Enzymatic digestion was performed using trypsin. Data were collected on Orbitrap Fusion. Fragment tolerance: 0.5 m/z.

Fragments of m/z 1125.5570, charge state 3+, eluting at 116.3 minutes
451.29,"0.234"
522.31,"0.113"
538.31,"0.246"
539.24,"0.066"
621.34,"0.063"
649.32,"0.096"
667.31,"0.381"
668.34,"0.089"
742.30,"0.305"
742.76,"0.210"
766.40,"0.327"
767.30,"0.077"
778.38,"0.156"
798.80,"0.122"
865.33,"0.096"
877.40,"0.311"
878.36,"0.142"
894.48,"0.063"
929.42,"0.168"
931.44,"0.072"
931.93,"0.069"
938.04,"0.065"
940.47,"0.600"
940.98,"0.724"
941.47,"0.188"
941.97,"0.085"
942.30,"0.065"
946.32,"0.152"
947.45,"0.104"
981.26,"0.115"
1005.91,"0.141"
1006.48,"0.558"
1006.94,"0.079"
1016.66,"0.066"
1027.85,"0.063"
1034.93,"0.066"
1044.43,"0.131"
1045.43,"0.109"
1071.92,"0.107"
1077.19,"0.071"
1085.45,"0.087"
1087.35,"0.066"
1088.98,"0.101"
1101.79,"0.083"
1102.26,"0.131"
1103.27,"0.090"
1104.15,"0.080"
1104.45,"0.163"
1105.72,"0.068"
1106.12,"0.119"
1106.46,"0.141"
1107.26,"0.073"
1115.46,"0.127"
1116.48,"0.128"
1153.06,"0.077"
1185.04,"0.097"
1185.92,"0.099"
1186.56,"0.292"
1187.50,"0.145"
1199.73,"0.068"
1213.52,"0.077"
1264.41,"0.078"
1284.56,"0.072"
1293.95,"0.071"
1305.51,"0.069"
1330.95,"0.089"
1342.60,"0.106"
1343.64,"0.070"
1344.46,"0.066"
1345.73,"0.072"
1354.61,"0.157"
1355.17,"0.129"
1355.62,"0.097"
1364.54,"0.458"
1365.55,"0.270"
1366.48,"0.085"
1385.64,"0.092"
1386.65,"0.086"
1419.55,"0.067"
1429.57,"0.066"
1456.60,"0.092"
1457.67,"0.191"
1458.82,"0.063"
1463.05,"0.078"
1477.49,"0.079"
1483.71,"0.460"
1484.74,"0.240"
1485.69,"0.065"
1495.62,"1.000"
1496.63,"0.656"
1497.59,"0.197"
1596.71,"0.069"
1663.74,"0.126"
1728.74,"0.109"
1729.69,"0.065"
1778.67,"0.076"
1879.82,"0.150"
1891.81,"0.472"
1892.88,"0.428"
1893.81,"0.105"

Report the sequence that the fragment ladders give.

The precursor at m/z 1125.5570, charge 3+, has a neutral mass of 3373.649 Da.

We read the y series from the C-terminus, starting from water plus a proton (19.018):
y1 451.29: +432.27 = K(+304.21)
y2 538.31: +87.02 = S
y3 667.31: +129.00 = E
y4 766.40: +99.09 = V
y5 929.42: +163.02 = Y
y6 1044.43: +115.01 = D
y7 1115.46: +71.03 = A
y8 1186.56: +71.10 = A
y10 1386.65: +200.09 = a gap that may be A + E, or L/I + S, or T + V (this step gives no order)
y11 1483.71: +97.06 = P
y12 1596.71: +113.00 = L/I
y(n) 1879.82: +283.11 = a gap that may be P + W (this step gives no order)
Last y ion to whole peptide (MH+): 1494.84 = an unread stretch

b ladder (N-terminus first), start = proton (1.007):
b(n) 649.32: +648.31 = an unread stretch
b(n) 778.38: +129.06 = E
b(n) 877.40: +99.02 = V
b(n) 1006.48: +129.08 = E
b(n) 1364.54: +358.06 = an unread stretch
b(n) 1495.62: +131.08 = M
b(n) 1663.74: +168.12 = a gap that may be A + P (this step gives no order)
b(n) 1778.67: +114.93 = D
b(n) 1891.81: +113.14 = L/I

Putting the steps together: [648.31]EVE[358.06]M[168.12]DLP[200.09]AADYVESK(tmtpro). This is not a full sequence. Leu and Ile weigh the same, so both are written L.

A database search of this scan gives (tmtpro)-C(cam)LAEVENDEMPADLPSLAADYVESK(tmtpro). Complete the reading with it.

(tmtpro)-C(cam)LA accounts for the 648.31 gap (calc. 648.359).
NDE accounts for the 358.06 gap (calc. 358.112).
PA accounts for the 168.12 gap (calc. 168.090).
SL accounts for the 200.09 gap (calc. 200.116).
Calculated mass 3373.655 Da; observed 3373.649 Da.

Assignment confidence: secure
Annotation:
- 1495.62: b10
- 940.98: y15^2+
- 1496.63: b10 isotope
- 1006.48: b6
- 1891.81: b14
- 1483.71: y11
- 1364.54: b9
- 1892.88: b14 isotope
- 667.31: y3
- 766.40: y4
- 877.40: b5
- 742.30: y11^2+
- 1186.56: y8
- 1365.55: b9 isotope
- 538.31: y2
- 1484.74: y11 isotope
- 451.29: y1
- 929.42: y5
- 1354.61: b22^2+ or y22-18^2+
- 778.38: b4
- 946.32: b14^2+
- 1879.82: y15
- 1187.50: y8 isotope
- 878.36: b5 isotope
- 1005.91: y16^2+
- 1044.43: y6
- 1115.46: y7
- 1663.74: b12
- 798.80: y12^2+
- 1045.43: y6 isotope
- 1185.04: y19^2+
- 649.32: b3
- 668.34: y3 isotope
- 1386.65: y10
- 767.30: y4 isotope
- 1778.67: b13
- 931.44: y15-18^2+
- 1345.73: b22-18^2+
- 1596.71: y12
- 539.24: y2 isotope
- 621.34: a3